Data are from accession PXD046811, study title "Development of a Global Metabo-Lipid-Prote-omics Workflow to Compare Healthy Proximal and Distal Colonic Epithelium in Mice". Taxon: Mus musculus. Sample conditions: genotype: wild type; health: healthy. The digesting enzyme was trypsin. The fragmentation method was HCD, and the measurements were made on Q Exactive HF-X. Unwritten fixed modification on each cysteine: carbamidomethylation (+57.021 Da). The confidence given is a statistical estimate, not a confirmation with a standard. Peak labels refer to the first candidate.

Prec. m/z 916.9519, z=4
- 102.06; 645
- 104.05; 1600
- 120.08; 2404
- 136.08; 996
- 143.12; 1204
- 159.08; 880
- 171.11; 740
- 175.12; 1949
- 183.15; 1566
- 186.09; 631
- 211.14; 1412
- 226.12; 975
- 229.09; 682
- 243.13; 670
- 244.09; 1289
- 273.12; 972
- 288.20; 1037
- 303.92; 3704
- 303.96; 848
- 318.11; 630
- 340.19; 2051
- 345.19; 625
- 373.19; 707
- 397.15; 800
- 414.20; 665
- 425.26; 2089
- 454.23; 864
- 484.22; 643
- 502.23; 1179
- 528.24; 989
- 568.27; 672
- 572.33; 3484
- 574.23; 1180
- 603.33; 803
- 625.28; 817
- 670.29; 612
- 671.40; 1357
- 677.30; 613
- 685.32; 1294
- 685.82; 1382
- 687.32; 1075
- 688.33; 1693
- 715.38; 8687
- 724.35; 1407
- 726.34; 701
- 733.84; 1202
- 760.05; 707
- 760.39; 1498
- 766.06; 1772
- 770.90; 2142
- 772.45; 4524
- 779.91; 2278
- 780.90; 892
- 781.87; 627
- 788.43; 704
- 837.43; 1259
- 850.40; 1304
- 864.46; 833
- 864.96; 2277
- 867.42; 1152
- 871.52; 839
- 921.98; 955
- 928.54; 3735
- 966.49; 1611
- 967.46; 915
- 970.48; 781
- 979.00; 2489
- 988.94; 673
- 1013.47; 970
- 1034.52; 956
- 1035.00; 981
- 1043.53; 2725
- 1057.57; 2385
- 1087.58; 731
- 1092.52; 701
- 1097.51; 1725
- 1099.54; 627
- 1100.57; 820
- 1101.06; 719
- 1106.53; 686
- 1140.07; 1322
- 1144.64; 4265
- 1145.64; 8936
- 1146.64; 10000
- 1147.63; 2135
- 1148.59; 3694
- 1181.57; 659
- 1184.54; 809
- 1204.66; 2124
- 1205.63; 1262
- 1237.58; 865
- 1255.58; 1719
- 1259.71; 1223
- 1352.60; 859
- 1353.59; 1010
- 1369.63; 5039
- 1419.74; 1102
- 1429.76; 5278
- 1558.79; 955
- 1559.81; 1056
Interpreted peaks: 175.12 y1 +R, 288.20 y2 +I, 425.26 y3 +H, 572.33 y4 +F, 671.40 y5 +V, 772.45 y6 +T, 871.52 y7 +V, 928.54 y8 +G, 1057.57 y9 +E, 1204.66 y10 +F, 1429.76 y13 +PGA, 715.38 y13^2, 1558.79 y14 +E, 779.91 y14^2, 864.96 y16^2 +GI, 921.98 y17^2 +N, 979.00 y18^2 +N, 1043.53 y19^2 +E, 1148.59 y21^2 +PL, 766.06 y21^3, 1205.63 y22^2 +N, 625.28 b6, 724.35 b7 +V, 837.43 b8 +L, 966.49 b9 +E, 1097.51 b10 +M, 1184.54 b11 +S, 1255.58 b12 +A, 1369.63 b13 +N, 685.32 b13^2, 733.84 b14^2 +P, 770.90 y14-H2O^2, 970.48 y18-NH3^2, 1034.52 y19-H2O^2, 1035.00 y19-NH3^2, 1140.07 y21-NH3^2, 1237.58 b12-H2O, 1352.60 b13-NH3, 781.87 b15-NH3^2, 988.94 b19-NH3^2, 143.12 int(GI-CO), 159.08 int(SA), 171.11 int(GI), 183.15 int(PL-CO), 186.09 int(AN), 211.14 int(PL), 226.12 int(PGA), 229.09 int(NN), 243.13 int(LE), 244.09 int(EN), 273.12 int(SAN), 318.11 int(MN(deam)A), 340.19 int(PLE), 373.19 int(PGAF), 414.20 int(NGIE), 454.23 int(NPLE), 502.23 int(PGAFE), 568.27 int(PLENN), 102.06 immonium E, 104.05 immonium M, 120.08 immonium F, 685.82 b13^2 13C, 1353.59 b13-NH3 13C
Top hit: GMN(deam)ALHVLEMSANPLENNGIEPGAFEGVTVFHIR, strong, 90%
PTMs: deamidation on N3
Precursor mass error: -0.8 ppm
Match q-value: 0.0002
Source protein: Asporin (Aspn, Q99MQ4)
Taxon: Mus musculus
Precursor neutral mass: 3663.778 Da
Order taken from the database: G1-H6, G19-I20, P22-A24